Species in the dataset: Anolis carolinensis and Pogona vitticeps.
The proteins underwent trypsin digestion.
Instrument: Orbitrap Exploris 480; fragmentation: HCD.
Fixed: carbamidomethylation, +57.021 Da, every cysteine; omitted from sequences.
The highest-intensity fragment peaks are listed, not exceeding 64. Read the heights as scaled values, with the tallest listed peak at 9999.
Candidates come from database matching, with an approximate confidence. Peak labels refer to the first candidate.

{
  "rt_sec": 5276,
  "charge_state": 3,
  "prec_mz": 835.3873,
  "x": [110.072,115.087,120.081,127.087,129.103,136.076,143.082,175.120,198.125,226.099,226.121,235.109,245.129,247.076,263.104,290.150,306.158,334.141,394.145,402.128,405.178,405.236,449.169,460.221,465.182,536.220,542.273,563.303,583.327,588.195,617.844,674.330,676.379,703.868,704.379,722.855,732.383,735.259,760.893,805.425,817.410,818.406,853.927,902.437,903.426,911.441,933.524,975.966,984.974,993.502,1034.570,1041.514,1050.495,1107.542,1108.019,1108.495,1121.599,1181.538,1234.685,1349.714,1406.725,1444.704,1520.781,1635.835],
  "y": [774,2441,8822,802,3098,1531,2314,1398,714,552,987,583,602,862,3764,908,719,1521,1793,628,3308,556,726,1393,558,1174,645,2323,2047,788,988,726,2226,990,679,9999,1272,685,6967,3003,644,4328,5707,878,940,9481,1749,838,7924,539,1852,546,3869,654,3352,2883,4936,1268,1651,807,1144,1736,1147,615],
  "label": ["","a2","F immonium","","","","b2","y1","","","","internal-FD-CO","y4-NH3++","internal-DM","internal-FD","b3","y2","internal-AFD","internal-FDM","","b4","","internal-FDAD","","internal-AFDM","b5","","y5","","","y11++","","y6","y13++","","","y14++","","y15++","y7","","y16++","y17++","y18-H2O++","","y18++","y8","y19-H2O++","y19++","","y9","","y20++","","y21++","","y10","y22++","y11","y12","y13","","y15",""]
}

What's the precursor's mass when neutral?
2503.140 Da; that is (m/z − 1.00728) times 3.

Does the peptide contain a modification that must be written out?
Negative.

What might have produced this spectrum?
AAFDMFDADGGGDISTKELGTVMR
Probability correct: 99%

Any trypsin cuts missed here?
Total missed: 1 (after K17).

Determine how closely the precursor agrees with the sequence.
By calculation the m/z is 835.3859, which means an error of +1.7 ppm.